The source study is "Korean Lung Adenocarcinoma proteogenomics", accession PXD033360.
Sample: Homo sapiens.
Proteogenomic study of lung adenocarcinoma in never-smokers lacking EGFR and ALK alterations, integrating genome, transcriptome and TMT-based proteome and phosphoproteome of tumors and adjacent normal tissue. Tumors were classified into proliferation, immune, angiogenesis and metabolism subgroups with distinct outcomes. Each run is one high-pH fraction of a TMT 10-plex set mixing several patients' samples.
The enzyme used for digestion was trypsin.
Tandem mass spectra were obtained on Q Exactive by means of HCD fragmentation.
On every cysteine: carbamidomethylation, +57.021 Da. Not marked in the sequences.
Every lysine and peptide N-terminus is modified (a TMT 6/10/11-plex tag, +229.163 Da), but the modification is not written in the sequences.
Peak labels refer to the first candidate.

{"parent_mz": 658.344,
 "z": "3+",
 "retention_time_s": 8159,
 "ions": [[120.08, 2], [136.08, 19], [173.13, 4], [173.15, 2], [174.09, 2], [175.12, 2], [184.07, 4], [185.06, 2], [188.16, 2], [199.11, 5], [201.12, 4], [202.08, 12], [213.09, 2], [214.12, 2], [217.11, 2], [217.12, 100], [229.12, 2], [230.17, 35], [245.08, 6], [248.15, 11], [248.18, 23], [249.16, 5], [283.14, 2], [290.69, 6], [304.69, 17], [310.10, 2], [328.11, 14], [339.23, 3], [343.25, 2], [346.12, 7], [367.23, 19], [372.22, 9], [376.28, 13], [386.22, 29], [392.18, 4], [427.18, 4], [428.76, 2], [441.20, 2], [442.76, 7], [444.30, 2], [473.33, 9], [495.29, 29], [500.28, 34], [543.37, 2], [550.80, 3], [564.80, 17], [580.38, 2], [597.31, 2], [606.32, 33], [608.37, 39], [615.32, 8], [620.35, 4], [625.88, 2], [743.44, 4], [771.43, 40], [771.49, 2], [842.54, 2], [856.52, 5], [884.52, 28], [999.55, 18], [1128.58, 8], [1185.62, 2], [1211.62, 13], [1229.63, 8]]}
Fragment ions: Y immonium (136.08); int TV-CO (173.13); int NS-CO (174.09); int NS-H2O (184.07); y2-H2O (199.11); int TV (201.12); int NS (202.08); int VN (214.12); y2 (217.12); int ID (229.12); tag ion (230.17); int DE (245.08); b2++ (248.15); b3++ (304.69); int DET-H2O (328.11); a1 (339.23); int DET (346.12); b1 (367.23); b4++ (386.22); int YID (392.18); b5++ (442.76); b2 (495.29); b6++ (500.28); b7++ (564.80); a3 (580.38); b8-H2O++ (606.32); b3 (608.37); b8++ (615.32); a4 (743.44); b4 (771.43); a5 (856.52); b5 (884.52); b6 (999.55); b7 (1128.58); b8-H2O (1211.62); b8 (1229.63)
Proposed sequence: HQLYIDETVNSNIPT (99%)
Modified residues: only the fixed ones
Formula: C84[13C]4H138N21[15N]O29
Theoretical neutral mass: 1972.0105 Da
Explained intensity: 84%
Backbone bonds with an ion: 9 of 14
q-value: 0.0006
Protein: Fibrinogen beta chain (FGB, P02675)
Location: 179-193
Cleavage: one end was not made by the enzyme
Stretches of unproven order: V9-I13, P14-T15